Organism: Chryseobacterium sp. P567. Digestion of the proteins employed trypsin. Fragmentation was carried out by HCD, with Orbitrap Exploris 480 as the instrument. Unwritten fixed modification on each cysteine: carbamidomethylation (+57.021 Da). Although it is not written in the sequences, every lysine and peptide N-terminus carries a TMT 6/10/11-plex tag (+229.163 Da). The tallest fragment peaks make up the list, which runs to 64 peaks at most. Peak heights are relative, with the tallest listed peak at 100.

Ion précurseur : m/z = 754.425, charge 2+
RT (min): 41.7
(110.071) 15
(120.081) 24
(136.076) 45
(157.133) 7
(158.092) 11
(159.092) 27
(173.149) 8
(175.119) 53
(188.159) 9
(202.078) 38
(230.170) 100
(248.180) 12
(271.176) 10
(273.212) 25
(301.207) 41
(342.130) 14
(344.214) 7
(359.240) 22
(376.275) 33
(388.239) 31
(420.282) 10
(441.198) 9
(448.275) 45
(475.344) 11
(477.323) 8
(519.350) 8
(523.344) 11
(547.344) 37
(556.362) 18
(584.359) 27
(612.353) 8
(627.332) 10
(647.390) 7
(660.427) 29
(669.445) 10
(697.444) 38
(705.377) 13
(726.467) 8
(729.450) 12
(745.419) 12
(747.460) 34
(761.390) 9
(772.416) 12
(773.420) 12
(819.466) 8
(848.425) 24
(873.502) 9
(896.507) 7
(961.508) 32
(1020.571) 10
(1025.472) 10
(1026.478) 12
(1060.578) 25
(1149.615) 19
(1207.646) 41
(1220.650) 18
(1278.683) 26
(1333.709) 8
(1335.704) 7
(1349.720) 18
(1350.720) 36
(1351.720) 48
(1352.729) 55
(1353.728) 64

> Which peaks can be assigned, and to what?
230.17 is cleaved tag, 175.12 is y1, 448.28 is b2, 1207.65 is y10, 301.21 is b1, 547.34 is b3, 747.46 is b5, 961.51 is y8, 660.43 is b4, 159.09 is Imm-W, 1060.58 is y9, 273.21 is a1, 848.43 is y7, 120.08 is Imm-F, 359.24 is y3, 1149.62 is b8, 1220.65 is b9, 729.45 is b5-H2O, 745.42 is prec-H2O++, 158.09 is y1-NH3, 1020.57 is b7, 420.28 is a2, 271.18 is y2-NH3, 761.39 is y6, 519.35 is a3

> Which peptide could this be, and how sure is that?
1. AFVLSWSEAIR 99%

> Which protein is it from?
SDR family oxidoreductase (EU348_10745, A0A411DMP5, Chryseobacterium indologenes), residues 159 to 169; the same sequence is also encoded elsewhere (other genes: 2).

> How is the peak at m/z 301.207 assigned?
The peak at m/z 301.207 belongs to b1, i.e. the first residue (A), charge 1+.

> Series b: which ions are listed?
b1, b2, b3, b4, b5, b7, b8 and b9.

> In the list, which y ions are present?
y1, y3, y6, y7, y8, y9 and y10.